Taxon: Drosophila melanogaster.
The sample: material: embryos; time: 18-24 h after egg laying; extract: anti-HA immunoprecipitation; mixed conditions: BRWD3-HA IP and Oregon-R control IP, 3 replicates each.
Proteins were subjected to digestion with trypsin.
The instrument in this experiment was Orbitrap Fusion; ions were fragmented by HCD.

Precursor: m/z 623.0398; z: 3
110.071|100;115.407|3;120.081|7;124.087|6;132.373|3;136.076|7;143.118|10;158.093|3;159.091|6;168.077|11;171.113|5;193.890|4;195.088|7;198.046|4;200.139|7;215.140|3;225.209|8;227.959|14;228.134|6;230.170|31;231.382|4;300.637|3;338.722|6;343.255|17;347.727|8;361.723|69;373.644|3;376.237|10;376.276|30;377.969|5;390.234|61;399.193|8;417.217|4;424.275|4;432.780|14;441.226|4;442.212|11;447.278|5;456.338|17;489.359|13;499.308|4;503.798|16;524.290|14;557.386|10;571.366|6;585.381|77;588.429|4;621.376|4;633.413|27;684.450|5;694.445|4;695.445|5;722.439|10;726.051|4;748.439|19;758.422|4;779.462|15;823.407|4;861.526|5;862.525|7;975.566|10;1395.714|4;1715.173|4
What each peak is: immonium H at 110.071 | internal-GI-CO at 143.118 | internal-GI at 171.113 | internal-HG at 195.088 | internal-IN-CO at 200.139 | internal-IN at 228.134 | intact tag at 230.170 | b1 at 343.255 | b4²⁺ at 361.723 | y1 at 376.276 | b5²⁺ at 390.234 | b2 at 456.338 | y2 at 489.359 | b7²⁺ at 503.798 | a3 at 557.386 | b3 at 585.381 | y4 at 633.413 | a4 at 694.445 | b4 at 722.439 | y5 at 748.439 | b5 at 779.462 | y6 at 861.526 | y7 at 975.566
Best hit: [+229.1629]-LLEHGINLDGSLK[+229.1629] (very high, 99%)
Theoretical neutral mass: 1866.0980 Da
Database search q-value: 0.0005
Source protein: Tubulin alpha-4 chain (alphaTub67C, P06606)
Location: 25-37
Organism: Drosophila melanogaster
Precursor neutral mass: 1866.098 Da